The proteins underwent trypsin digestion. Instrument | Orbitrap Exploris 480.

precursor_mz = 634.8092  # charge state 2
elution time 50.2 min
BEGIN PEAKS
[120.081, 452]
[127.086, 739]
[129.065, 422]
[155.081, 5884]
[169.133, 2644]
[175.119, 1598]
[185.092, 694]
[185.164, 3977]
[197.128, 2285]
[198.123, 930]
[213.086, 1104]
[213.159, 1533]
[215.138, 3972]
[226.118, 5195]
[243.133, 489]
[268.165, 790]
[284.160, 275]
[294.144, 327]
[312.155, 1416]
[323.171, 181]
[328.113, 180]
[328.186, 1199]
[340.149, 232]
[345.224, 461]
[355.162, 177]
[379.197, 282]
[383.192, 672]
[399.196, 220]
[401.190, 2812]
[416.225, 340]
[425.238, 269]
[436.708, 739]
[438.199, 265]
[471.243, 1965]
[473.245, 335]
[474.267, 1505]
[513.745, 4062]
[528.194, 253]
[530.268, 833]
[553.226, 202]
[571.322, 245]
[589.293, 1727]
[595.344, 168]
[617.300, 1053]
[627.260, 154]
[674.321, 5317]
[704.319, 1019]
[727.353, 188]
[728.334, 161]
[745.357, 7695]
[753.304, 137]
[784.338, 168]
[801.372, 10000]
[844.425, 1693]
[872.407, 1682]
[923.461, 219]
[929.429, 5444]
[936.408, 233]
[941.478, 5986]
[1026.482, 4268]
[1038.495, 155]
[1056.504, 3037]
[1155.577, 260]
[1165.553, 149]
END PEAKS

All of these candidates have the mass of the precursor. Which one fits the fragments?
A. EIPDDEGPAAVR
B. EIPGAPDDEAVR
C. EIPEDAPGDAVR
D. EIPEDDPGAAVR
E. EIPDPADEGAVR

Answer B: EIPGAPDDEAVR. b and y ions matched: 6 for A, 13 for B, 6 for C, 6 for D and 6 for E.

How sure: secure, 99%
Peak identities: 175.119 is y1; 345.224 is y3; 474.267 is y4; 589.293 is y5; 704.319 is y6; 801.372 is y7; 401.190 is y7²⁺; 872.407 is y8; 436.708 is y8²⁺; 929.429 is y9; 1026.482 is y10; 513.745 is y10²⁺; 243.133 is b2; 784.338 is y7-NH3; 379.197 is b4-H2O; 215.138 is a2; 226.118 is internal-PGA; 268.165 is internal-IPG; 323.171 is internal-PGAP; 328.113 is internal-PDD; 438.199 is internal-PGAPD; 528.194 is internal-PDDEA; 553.226 is internal-PGAPDD; 627.260 is internal-PDDEAV